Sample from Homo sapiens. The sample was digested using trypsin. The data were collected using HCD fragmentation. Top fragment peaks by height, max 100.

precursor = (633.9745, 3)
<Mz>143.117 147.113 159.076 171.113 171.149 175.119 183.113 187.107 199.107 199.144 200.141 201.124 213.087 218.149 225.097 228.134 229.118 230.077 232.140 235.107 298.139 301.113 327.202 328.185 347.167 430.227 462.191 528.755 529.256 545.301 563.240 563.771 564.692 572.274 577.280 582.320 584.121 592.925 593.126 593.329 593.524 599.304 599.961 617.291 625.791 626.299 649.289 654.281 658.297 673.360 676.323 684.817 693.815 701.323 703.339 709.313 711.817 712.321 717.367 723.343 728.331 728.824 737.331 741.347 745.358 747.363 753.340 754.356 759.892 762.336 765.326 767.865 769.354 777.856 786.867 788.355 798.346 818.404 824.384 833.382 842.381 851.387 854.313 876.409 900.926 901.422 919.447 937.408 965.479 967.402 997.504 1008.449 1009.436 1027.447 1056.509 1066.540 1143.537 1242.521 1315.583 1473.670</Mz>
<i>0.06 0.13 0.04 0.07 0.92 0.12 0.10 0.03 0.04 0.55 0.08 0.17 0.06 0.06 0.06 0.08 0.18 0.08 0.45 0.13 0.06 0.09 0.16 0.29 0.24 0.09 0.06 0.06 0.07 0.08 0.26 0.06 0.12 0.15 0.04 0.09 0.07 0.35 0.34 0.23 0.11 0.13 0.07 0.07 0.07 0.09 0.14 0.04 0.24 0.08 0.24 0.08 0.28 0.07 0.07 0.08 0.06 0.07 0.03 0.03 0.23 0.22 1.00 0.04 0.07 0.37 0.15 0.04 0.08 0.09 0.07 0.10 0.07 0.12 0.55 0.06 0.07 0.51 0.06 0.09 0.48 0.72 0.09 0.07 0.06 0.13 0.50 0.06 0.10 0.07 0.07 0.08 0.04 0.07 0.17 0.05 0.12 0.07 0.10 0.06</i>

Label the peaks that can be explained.
SA internal 159.08, a(2) 171.15, y(1) 175.12, VS internal 187.11, b(2) 199.14, VQ[Deamidated]-CO internal 201.12, SH internal 225.10, VQ[Deamidated] internal 229.12, y(2) 232.14, b(3) 328.19, y(3) 347.17, y(4) 462.19, y(10)++ 528.76, y(10)++ isotope 529.26, y(5) 563.24, y(11)++ 572.27, b(12)++ 577.28, y(13)-H2O++ 649.29, y(13)++ 658.30, y(6) 676.32, y(14)-H2O++ 684.82, y(14)++ 693.82, y(15)-H2O++ 728.33, y(15)-NH3++ 728.82, y(15)++ 737.33, y(7) 747.36, y(16)-H2O++ 777.86, y(16)++ 786.87, y(8) 818.40, y(17)-H2O++ 842.38, y(17)++ 851.39, y(18)++ 900.93, y(18)++ isotope 901.42, y(9) 919.45, y(10) 1056.51, y(11) 1143.54, y(13) 1315.58, y(15) 1473.67

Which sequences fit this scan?
* VVQ[Deamidated]VSAGDSHTAALTDDGR (firm, 99%)